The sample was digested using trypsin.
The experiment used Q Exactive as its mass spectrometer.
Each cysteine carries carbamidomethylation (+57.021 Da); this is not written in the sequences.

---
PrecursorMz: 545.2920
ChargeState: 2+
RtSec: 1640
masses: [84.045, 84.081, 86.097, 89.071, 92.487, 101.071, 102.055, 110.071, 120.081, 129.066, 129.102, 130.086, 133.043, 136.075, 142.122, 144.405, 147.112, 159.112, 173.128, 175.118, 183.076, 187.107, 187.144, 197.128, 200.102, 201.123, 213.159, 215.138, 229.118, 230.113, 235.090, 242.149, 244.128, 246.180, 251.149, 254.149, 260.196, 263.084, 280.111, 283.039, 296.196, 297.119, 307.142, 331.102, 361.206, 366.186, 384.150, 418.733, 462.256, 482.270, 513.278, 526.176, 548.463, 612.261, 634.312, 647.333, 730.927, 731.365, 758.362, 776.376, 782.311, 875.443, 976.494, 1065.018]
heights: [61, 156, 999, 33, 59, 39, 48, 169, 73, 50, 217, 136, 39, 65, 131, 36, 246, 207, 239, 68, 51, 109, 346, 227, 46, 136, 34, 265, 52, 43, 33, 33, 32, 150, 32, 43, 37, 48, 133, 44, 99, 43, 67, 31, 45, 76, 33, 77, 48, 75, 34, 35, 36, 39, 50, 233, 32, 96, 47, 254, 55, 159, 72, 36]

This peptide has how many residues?
Length: 10 residues.

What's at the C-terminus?
Lysine, i.e. K.

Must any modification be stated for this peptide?
No modification to report.

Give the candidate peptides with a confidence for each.
ITVEGQTDVK
Confidence: almost certain
Other candidates: none close

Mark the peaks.
147.112 y1 | 246.180 y2 | 361.206 y3 | 462.256 y4 | 647.333 y6 | 776.376 y7 | 875.443 y8 | 976.494 y9 | 215.138 b2 | 129.102 y1-H2O | 130.086 y1-NH3 | 758.362 y7-H2O | 197.128 b2-H2O | 296.196 b3-H2O | 187.144 a2 | 173.128 int TV-CO | 201.123 int TV | 229.118 int VE | 230.113 int QT | 84.045 Imm-E-H2O | 84.081 Imm-K-NH3 | 86.097 Imm-L/I | 101.071 Imm-Q | 102.055 Imm-E

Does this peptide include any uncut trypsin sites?
The peptide contains none.